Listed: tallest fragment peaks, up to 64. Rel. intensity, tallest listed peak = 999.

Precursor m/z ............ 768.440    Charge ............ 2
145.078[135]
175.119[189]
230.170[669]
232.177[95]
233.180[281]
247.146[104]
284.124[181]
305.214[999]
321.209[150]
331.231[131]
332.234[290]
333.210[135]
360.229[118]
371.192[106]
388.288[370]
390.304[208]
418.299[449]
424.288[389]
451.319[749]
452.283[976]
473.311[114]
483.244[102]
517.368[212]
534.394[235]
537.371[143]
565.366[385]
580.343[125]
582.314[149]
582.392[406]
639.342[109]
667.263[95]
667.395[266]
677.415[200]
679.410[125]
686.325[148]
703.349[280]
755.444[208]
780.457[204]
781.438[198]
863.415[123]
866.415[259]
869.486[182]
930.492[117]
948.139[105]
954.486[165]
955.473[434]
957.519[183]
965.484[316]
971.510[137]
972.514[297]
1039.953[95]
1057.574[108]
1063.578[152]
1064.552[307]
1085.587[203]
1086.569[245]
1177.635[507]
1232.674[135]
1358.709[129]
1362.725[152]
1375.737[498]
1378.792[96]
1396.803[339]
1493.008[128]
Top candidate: (+304.21)-FIW(+3.99)NSEK(+304.21), 90%
Molecular formula: C59[13C]14H112N12[15N]4O19
Backbone bonds with an ion: 5 of 6
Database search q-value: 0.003
Protein: Sodium/potassium-transporting ATPase subunit beta-1 (Atp1b1, P14094)
Protein's organism: Mus musculus
Neutral mass: 1534.865 Da
Order not shown by the fragments: S5-E6
Annotated peaks: 305.214 is tag ion; 452.283 is b1; 451.319 is y1; 424.288 is a1; 565.366 is b2; 667.395 is y3; 755.444 is b3; 781.438 is y4; 869.486 is b4; 954.486 is y5-NH3; 537.371 is a2; 971.510 is y5

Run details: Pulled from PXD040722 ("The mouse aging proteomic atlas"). The sample analysed here came from Mus musculus. Experimental condition: strain: C57BL/6J; genotype: wild type; mixed in run: ages 6, 15, 24 and 30 months. The protein sample was treated with trypsin for digestion. The instrument used was Orbitrap Fusion Lumos.